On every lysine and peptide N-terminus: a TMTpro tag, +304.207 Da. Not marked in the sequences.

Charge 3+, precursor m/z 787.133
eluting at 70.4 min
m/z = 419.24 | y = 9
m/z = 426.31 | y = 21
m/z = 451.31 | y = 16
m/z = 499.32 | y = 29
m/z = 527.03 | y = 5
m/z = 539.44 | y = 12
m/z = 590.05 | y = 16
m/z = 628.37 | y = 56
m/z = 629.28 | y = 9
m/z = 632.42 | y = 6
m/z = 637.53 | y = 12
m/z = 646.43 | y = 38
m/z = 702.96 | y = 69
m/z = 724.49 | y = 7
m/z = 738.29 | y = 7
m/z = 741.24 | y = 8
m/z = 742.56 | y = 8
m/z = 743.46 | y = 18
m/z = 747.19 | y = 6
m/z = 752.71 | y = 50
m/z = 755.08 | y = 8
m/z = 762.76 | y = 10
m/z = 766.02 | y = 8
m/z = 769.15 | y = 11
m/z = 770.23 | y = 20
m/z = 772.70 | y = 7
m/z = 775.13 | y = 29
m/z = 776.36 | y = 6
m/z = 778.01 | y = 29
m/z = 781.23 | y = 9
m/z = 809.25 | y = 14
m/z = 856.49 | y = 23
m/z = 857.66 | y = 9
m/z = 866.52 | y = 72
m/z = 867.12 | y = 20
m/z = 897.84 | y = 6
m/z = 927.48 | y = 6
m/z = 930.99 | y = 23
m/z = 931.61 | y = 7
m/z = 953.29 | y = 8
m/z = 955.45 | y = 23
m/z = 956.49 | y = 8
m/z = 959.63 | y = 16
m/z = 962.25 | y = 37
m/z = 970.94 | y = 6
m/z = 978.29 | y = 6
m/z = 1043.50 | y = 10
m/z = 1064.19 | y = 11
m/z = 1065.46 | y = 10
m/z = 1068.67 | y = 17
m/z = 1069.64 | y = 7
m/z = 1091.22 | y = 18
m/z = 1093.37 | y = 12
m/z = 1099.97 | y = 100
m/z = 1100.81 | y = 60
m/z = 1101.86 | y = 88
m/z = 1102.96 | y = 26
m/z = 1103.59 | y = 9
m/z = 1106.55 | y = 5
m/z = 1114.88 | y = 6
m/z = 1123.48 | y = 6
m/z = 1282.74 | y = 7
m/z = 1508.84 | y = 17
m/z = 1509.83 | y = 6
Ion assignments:
499.32 → y5
628.37 → y6
743.46 → y7
856.49 → y8
955.45 → y9
1068.67 → y10
1282.74 → y12
1508.84 → y14
755.08 → y14^2+
419.24 → b1
426.31 → b2^2+
539.44 → b4^2+
590.05 → b5^2+
646.43 → b6^2+
702.96 → b7^2+
752.71 → b8^2+
809.25 → b9^2+
866.52 → b10^2+
930.99 → b11^2+
959.63 → b12^2+
1043.50 → b14^2+
1093.37 → b15^2+
962.25 → y15-H2O^2+
781.23 → precursor-H2O^3+
629.28 → y6 iso1
857.66 → y8 iso1
956.49 → y9 iso1
1069.64 → y10 iso1
1509.83 → y14 iso1
Best candidate: NKPETIIVLDEGPAVR, 99%
Molecular formula: C93[13C]14H181N23[15N]4O31
Calculated monoisotopic mass: 2358.3768 Da
Bond coverage: 13 of 15
Source protein: Serine/arginine repetitive matrix protein 1 (Srrm1, Q6AWQ1)
Position in protein: 645-660

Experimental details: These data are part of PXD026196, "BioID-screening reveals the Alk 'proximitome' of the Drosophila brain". Sample: Drosophila melanogaster. Recorded for this sample: material: larval brain; extract: streptavidin pull-down of biotinylated proteins. The protease used was trypsin. Measured on Orbitrap Fusion Lumos (CID). Expect fragment mass errors of up to 0.5 m/z.